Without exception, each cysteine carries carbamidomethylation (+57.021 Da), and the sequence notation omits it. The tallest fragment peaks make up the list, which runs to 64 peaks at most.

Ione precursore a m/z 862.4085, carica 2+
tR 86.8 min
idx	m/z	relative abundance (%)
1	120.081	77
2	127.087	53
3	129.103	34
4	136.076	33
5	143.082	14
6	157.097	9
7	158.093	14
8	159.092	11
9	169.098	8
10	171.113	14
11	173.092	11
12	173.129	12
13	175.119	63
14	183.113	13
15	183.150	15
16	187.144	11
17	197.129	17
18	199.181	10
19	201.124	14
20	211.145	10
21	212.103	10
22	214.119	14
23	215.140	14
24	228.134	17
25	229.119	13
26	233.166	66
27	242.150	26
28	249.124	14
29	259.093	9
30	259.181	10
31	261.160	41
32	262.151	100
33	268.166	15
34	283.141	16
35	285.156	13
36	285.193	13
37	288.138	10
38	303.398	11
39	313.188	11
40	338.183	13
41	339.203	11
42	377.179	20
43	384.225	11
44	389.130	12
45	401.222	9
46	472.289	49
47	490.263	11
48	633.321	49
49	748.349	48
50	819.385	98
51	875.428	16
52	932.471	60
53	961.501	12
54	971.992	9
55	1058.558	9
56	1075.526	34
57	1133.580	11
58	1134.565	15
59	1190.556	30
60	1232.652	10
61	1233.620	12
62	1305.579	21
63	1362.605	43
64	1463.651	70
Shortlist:
1) IFTGDDE[Methyl]LADE[Methyl]LDSR - highly likely
Mods: methylation on E7 and methylation on E11 | Formula: C73H114N18O30 | Precursor mass error: +4.4 ppm | Share of listed intensity explained: 59% | Backbone bonds with an ion: 13 of 14 | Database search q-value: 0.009 | Neutral mass: 1722.802 Da | Order not shown by the fragments: I1-F2
Ions assigned:
175.119	y1
262.151	y2
377.179	y3
490.263	y4
633.321	y5
748.349	y6
819.385	y7
932.471	y8
1075.526	y9
1190.556	y10
1305.579	y11
1362.605	y12
1463.651	y13
261.160	b2
158.093	y1-NH3
401.222	b4-H2O
233.166	a2
201.124	LD-CO internal
229.119	LD internal
249.124	FT internal
259.093	DE[Methyl] internal
389.130	TGDD internal
120.081	imm. F

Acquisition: The sample was obtained from Methanococcus maripaludis. Recorded for this sample: strain: JJ (DSM 2067); genome: CP026606; material: cells; medium: McSe medium. Protein cleavage by trypsin. MS instrument: Q Exactive | fragmentation: HCD.